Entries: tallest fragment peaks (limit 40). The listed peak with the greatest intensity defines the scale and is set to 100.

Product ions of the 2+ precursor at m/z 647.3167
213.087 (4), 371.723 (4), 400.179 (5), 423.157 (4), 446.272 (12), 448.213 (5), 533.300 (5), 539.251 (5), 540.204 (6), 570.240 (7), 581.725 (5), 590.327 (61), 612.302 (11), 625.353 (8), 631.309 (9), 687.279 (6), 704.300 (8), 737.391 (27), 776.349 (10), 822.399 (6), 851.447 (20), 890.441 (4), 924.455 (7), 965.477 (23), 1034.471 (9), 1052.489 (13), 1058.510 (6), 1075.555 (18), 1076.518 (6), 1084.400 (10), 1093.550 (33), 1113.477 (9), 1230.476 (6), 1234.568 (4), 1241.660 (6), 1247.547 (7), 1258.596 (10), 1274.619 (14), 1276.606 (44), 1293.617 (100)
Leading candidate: AEQNNFGSATVR
Reliability: 99%
Chemical formula: C53H84N18O20
Calculated mass: 1292.6109 Da
Precursor mass error: +6.1 ppm
Explained intensity: 55%
Bonds covered: 7 of 11
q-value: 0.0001
Measured neutral mass: 1292.619 Da
Order not fixed by the main ion series: A1-E2, A9-R12
Interpreted peaks: 446.272 = y4, 533.300 = y5, 540.204 = b5-NH3, 590.327 = y6, 687.279 = b6-NH3, 704.300 = b6, 737.391 = y7, 851.447 = y8, 965.477 = y9, 1076.518 = y10-NH3, 1093.550 = y10, 1293.617 = p

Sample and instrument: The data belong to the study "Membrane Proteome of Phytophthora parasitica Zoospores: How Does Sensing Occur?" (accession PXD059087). In terms of species, the sample is from Phytophthora nicotianae. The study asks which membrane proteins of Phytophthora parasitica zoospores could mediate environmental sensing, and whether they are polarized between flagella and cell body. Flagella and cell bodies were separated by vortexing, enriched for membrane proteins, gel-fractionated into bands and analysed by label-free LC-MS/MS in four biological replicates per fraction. Sample details: material: zoospore flagella membrane fraction; time: zoospore stage; medium: V8 liquid medium, then 2% water agar for 7 days, zoospores released in water; extract: membrane-enriched (Mem-PER), SDS-PAGE gel band in-gel tryptic digest. The peptides come from proteins digested with trypsin. These spectra were measured on timsTOF Pro.